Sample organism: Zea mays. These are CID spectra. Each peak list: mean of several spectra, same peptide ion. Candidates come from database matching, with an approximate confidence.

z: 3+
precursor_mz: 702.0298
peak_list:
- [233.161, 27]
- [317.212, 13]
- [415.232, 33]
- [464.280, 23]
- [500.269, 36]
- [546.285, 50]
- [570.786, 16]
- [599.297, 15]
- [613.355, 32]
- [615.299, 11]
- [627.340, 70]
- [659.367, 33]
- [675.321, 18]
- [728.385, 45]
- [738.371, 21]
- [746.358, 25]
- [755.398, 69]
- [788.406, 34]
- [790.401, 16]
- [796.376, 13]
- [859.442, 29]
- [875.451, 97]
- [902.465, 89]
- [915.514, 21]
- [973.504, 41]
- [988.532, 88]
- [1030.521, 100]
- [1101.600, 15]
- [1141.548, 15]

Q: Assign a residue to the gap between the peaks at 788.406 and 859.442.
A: Difference 71.036, in line with alanine (A) (residue mass 71.037).

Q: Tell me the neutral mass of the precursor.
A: Evaluating 3 × (m/z − 1.00728) gives 2103.068 Da.

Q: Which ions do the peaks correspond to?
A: y3 +GLK = 317.212 | y4 +F = 464.280 | y5 +Y = 627.340 | y6 +Q = 755.398 | y7 +F = 902.465 | y8 +A = 973.504 | y9 +G = 1030.521 | y17+++ = 615.299 | b5 = 546.285 | b6 +I = 659.367 | b7 +E = 788.406 | b8 +A = 859.442 | y6-NH3 = 738.371 | y10-NH3 = 1141.548 | a2 = 233.161

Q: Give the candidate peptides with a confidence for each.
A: FLIGDIEASQGAFQYFGLK
Estimated probability: 0.99